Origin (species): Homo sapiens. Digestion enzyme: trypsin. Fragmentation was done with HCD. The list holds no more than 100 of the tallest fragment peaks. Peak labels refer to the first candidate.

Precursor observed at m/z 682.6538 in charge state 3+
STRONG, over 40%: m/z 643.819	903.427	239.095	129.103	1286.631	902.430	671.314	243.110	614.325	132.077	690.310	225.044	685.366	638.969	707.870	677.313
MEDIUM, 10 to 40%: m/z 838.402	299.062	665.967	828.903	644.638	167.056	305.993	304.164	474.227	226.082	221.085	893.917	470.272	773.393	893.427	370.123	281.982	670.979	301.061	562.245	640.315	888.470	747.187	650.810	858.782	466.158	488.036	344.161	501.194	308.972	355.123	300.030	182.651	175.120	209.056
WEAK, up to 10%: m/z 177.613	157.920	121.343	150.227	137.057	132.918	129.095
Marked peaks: {"175.120": "y1+", "226.082": "b2-NH3+", "243.110": "b2+", "304.164": "y2+", "344.161": "a3+", "355.123": "b3-NH3+", "474.227": "y7++", "501.194": "b4+", "562.245": "y4+", "643.819": "y10++", "644.638": "y15+++", "690.310": "y5+", "707.870": "y11++", "773.393": "y12++", "828.903": "y13-H2O++", "893.427": "y14-H2O++", "893.917": "y14-NH3++", "902.430": "y14++", "1286.631": "y10+"}
Candidates, best first:
  NQEQ(+0.98)MKPLEEKQEEER (prob. 0.99)
Mods: deamidation on Q4; Theoretical neutral mass: 2044.9371 Da; Matched intensity: 38%; Cleavages seen: 10 of 15; From protein: 26S proteasome regulatory subunit 4 (PSMC1, P62191); Location: 81-96